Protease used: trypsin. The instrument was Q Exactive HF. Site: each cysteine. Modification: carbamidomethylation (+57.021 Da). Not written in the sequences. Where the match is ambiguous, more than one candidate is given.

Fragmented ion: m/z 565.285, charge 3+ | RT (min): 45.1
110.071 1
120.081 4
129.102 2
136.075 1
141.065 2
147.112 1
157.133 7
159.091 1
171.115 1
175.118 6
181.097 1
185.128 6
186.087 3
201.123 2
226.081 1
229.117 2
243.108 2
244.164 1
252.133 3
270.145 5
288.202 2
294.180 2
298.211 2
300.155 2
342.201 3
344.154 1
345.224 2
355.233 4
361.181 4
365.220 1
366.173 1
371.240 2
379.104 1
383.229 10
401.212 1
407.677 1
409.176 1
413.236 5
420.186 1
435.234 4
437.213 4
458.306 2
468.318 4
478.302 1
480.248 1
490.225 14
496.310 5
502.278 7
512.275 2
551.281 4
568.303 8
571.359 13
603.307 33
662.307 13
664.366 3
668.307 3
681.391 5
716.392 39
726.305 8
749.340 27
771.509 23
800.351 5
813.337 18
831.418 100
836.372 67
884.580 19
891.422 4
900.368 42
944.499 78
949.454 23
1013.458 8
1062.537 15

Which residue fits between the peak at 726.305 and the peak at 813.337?
The match is serine (S): gap 87.032, residue mass 87.032.

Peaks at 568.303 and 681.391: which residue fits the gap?
The gap is 113.088, which matches leucine or isoleucine (L/I), residue mass 113.084.

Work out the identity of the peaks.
{"y1": 175.118, "b2": 186.087, "y2": 288.202, "b4-H2O": 366.173, "y3-CH4SO": 371.240, "y3": 435.234, "b5-H2O": 437.213, "y4-CH4SO": 502.278, "b6-NH3": 551.281, "b6": 568.303, "y5-CH4SO": 662.307, "b7-NH3": 664.366, "b7": 681.391, "y5": 726.305, "y6-CH4SO": 749.340, "y6": 813.337, "y7-CH4SO": 836.372, "y7": 900.368, "y8-CH4SO": 949.454, "y8": 1013.458, "y9-CH4SO": 1062.537}

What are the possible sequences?
1) ANPTALLLSSCMM[+15.9949]LR, 0.90
2) ANPTALLLSSCM[+15.9949]MLR, 0.10
These differ only in where the modification sits.

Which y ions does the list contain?
y1, y2, y3, y5, y6, y7 and y8.